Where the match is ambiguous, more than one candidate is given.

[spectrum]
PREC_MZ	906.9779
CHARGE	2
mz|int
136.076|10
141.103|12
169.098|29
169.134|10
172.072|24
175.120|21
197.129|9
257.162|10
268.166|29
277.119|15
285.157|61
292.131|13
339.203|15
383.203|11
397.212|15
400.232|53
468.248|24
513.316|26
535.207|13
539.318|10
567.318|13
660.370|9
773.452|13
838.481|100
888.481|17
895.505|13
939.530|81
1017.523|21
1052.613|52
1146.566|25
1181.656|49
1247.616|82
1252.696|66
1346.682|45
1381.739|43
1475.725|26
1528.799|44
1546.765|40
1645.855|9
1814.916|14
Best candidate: NGLFEAEITPVEIPQR - near certain
Formula: C81H129N21O26
Calculated mass: 1811.9418 Da
Cleavages seen: 11 of 15
From protein: Probable acetyl-CoA acetyltransferase (SRIMR7_12435, A0ABY3Z019)
Position in protein: 199-214
Species: Streptomyces rimosus
Interpreted peaks: 169.134: internal-PV-CO; 172.072: b2; 175.120: y1; 197.129: internal-PV; 257.162: a3; 277.119: internal-FE; 285.157: b3; 339.203: internal-IPQ; 383.203: y3-NH3; 400.232: y3; 468.248: internal-EIPQ; 513.316: y4; 838.481: y7; 939.530: y8; 1052.613: y9; 1181.656: y10; 1252.696: y11; 1381.739: y12; 1528.799: y13

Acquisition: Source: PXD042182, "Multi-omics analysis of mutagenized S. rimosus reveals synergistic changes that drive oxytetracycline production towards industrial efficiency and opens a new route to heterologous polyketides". Species of origin: Streptomyces rimosus subsp. rimosus. Recorded for this sample: material: cells. Protease for the digest: trypsin. The instrument used was Q Exactive HF. Fragment m/z values are singly charged equivalents where a charge could be assigned, and as recorded otherwise.